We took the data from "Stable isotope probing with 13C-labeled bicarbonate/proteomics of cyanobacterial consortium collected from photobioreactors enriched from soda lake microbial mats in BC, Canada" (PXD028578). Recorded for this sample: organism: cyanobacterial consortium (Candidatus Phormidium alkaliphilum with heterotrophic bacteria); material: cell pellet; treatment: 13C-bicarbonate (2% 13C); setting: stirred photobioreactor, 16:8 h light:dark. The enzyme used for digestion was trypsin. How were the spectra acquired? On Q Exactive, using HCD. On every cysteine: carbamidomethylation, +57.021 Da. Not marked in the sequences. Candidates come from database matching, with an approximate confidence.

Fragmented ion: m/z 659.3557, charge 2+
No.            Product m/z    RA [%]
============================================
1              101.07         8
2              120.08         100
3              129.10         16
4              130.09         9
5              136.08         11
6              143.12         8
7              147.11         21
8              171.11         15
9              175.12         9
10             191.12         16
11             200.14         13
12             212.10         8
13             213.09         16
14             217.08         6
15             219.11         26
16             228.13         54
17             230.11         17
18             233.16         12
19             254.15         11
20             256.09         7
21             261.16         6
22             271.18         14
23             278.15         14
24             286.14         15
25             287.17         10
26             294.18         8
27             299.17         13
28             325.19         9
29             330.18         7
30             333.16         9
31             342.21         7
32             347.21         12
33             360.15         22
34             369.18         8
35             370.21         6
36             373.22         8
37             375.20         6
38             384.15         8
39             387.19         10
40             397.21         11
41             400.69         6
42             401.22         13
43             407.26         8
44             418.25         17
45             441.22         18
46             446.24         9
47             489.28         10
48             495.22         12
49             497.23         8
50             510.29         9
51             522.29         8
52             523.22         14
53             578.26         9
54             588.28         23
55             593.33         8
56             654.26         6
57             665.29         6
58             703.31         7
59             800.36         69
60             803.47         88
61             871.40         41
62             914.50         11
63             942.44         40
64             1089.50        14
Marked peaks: {"147.11": "y1 +K", "294.18": "y2 +F", "407.26": "y3 +L", "522.29": "y4 +D", "593.33": "y5 +A", "803.47": "y7 +PL", "171.11": "b2 +LG", "286.14": "b3 +D", "387.19": "b4 +T", "129.10": "y1-18", "130.09": "y1-17", "914.50": "y8-17", "369.18": "b4-18", "497.23": "b5-18", "143.12": "a2", "397.21": "internal PLAD", "510.29": "internal PLADL", "101.07": "imm Q", "120.08": "imm F"}
Plausible peptides:
- LGDTQPLADLFK (prob. 99%)
Modified residues: none | Calculated mass: 1316.6976 Da | Error: -0.6 ppm | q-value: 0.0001 | Observed mass: 1316.697 Da
Probably mixed in: GGLFAAPDFYMK (2+, m/z 658.82): b3 228.13, y2 278.15, b4 375.20, y3 441.22, b5 446.24, y4 588.28, y5 703.31, y6 800.36, y7 871.40, y8 942.44, y9 1089.50